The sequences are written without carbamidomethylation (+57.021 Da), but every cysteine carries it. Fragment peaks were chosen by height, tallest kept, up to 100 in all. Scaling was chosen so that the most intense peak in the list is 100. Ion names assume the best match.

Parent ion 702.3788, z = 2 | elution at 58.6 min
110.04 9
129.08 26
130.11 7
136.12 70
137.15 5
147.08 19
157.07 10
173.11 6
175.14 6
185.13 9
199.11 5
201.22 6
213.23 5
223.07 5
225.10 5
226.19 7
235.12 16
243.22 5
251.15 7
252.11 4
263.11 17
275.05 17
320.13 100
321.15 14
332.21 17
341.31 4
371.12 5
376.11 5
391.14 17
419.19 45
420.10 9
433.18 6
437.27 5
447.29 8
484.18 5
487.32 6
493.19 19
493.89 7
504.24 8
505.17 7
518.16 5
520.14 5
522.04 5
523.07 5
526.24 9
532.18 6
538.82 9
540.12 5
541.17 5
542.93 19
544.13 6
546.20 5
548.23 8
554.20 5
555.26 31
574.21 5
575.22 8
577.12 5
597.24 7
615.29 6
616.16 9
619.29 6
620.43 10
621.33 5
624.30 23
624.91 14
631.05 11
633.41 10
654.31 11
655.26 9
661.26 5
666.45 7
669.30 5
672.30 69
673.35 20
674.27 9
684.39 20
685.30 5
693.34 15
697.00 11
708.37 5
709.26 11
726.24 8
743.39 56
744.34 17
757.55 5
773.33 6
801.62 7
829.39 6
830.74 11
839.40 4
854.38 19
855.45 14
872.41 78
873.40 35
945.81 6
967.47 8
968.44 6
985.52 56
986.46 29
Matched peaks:
147.08: y1
275.05: y2
332.21: y3
447.29: y4
575.22: y5
672.30: y6
743.39: y7
872.41: y8
985.52: y9
493.19: y9^2
542.93: y10^2
624.30: y11^2
157.07: b2
320.13: b3
419.19: b4
661.26: b6
829.39: b8
654.31: y6-18
854.38: y8-18
967.47: y9-18
391.14: a4
504.24: a5
129.08: a2 or y1-18
693.34: parent-18^2
136.12: Imm-Y
420.10: b4 isotope
673.35: y6 isotope
744.34: y7 isotope
873.40: y8 isotope
986.46: y9 isotope
Peptide call: GVYVIEAPKDGQK - 0.99
Elemental formula: C63H102N16O20
Explained intensity: 61%
Backbone bonds with an ion: 11 of 12
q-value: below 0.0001
Organism: Mus musculus
Neutral mass: 1402.743 Da
Order not shown by the fragments: G1-V2

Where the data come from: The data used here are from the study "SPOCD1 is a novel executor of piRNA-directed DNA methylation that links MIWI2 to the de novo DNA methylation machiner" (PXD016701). Species of origin: Mus musculus. Experimental condition: material: foetal testis; time: embryonic day 16.5; genotype: Spocd1 HA-tagged (Spocd1HA/+); treatment: benzonase; extract: anti-HA immunoprecipitation. Protease: trypsin. The mass spectrometer used was Orbitrap Fusion Lumos, with HCD as the fragmentation method. Fragments were measured at unit resolution, so match them within 0.5 m/z.